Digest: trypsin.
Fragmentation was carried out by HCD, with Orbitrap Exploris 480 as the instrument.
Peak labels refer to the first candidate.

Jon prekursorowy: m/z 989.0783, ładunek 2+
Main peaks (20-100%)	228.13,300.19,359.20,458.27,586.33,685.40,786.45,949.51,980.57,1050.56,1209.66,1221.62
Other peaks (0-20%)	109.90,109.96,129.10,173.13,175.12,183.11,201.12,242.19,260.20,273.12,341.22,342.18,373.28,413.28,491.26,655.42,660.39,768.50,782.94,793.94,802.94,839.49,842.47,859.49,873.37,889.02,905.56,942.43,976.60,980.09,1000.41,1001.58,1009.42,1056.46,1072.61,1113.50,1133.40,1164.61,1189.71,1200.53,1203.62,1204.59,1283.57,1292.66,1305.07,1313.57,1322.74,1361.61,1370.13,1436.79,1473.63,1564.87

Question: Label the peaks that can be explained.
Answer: 260.20 [y2 +LK], 373.28 [y3 +I], 660.39 [y6 +GTE], 1072.61 [y10], 1209.66 [y11 +H], 1322.74 [y12 +L], 1436.79 [y13 +N], 1564.87 [y14 +K], 782.94 [y14^2], 839.49 [y15^2 +I], 889.02 [y16^2 +V], 201.12 [b2 +SL], 300.19 [b3 +V], 413.28 [b4 +I], 655.42 [b6 +KN], 768.50 [b7 +L], 905.56 [b8 +H], 1189.71 [b11 +ANV], 802.94 [b15^2], 859.49 [b16^2 +I], 129.10 [y1-H2O], 242.19 [y2-H2O], 183.11 [b2-H2O], 793.94 [b15-H2O^2], 173.13 [a2], 980.57 [precursor-NH3^2], 342.18 [int(NVQ)]

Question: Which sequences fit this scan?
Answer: SLVIKNLHANVQGTEILK
Probability: 0.99
Not ruled out: nothing close
Apparently also in the isolation window: GAVLDSDFHNGSTGDSNAGNTYTVQVPSR/3 at m/z 989.45, with 175.12 [y1], 228.13 [b3], 359.20 [y3], 458.27 [y4], 586.33 [y5], 685.40 [y6], 786.45 [y7], 942.43 [b9], 949.51 [y8], 1050.56 [y9], 1113.50 [b11], 1164.61 [y10], 1200.53 [b12], 1221.62 [y11], 1292.66 [y12], 1473.63 [b15]